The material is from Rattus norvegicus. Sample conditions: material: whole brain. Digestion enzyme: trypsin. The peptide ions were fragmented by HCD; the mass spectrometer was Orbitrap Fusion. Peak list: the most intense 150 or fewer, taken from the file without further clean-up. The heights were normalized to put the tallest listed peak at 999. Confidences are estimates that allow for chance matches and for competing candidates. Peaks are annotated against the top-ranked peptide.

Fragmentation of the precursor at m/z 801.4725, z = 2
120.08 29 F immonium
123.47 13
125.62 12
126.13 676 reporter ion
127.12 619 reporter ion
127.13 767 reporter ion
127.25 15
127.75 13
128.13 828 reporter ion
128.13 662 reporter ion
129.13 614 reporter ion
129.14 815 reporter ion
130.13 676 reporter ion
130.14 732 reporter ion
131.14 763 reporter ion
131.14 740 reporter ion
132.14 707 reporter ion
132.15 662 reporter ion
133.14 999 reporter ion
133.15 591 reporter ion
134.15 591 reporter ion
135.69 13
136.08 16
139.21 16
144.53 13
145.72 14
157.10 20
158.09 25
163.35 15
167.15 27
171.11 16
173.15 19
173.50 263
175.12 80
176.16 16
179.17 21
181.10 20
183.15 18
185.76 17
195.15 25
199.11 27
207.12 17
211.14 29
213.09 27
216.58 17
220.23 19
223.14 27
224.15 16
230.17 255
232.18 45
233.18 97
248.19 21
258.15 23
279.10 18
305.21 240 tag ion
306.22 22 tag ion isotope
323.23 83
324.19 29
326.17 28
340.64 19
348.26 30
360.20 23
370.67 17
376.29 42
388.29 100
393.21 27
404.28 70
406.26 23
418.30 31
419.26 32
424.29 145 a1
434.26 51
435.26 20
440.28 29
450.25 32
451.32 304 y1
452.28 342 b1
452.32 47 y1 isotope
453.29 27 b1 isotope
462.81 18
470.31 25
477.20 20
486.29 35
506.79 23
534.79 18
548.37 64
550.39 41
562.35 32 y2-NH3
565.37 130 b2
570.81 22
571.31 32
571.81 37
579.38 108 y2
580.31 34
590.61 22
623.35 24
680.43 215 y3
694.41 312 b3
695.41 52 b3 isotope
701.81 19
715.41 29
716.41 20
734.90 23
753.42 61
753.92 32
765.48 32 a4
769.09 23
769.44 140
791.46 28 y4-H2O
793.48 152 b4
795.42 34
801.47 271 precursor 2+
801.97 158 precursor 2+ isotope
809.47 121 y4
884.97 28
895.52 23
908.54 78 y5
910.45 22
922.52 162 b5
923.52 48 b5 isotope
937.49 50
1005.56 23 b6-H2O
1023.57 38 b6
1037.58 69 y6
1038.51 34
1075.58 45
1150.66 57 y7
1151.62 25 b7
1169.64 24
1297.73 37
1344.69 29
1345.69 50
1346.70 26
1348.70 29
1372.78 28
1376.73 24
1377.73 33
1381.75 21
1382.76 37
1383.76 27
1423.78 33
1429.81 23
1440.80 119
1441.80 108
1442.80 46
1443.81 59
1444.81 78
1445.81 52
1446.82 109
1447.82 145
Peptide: (+304.21)-FIEVETQK(+304.21) (likely, 80%); else (+304.21)-FLEVETQK(+304.21) (long shot, 20%)
Neutral mass: 1600.930 Da